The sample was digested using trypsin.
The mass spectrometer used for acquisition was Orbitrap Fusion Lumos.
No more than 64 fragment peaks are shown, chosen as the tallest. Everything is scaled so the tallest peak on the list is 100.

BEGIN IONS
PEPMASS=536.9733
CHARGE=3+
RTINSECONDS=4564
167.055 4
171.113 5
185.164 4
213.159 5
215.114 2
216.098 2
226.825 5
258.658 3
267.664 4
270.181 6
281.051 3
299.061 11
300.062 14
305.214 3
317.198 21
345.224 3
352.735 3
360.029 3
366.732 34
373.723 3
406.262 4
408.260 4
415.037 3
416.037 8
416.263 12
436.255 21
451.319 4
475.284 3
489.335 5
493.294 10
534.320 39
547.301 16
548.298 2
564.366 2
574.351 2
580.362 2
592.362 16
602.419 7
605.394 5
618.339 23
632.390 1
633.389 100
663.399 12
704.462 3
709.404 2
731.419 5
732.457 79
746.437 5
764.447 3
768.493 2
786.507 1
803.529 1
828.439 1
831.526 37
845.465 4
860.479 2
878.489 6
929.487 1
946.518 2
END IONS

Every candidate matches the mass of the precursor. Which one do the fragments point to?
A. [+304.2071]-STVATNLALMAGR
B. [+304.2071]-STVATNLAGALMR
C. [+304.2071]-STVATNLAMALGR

C, that is, [+304.2071]-STVATNLAMALGR. How many b and y ions does each candidate match? 10 for A, 10 for B and 12 for C.

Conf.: secure
Fragment ions: 215.11 -> y2-NH3 | 305.21 -> cleaved tag | 345.22 -> y3 | 416.26 -> y4 | 475.28 -> b2-H2O | 493.29 -> b2 | 547.30 -> y5 | 564.37 -> a3 | 574.35 -> b3-H2O | 592.36 -> b3 | 618.34 -> y6 | 663.40 -> b4 | 731.42 -> y7 | 746.44 -> b5-H2O | 764.45 -> b5 | 828.44 -> y8-NH3 | 845.47 -> y8 | 860.48 -> b6-H2O | 878.49 -> b6 | 929.49 -> y9-NH3 | 946.52 -> y9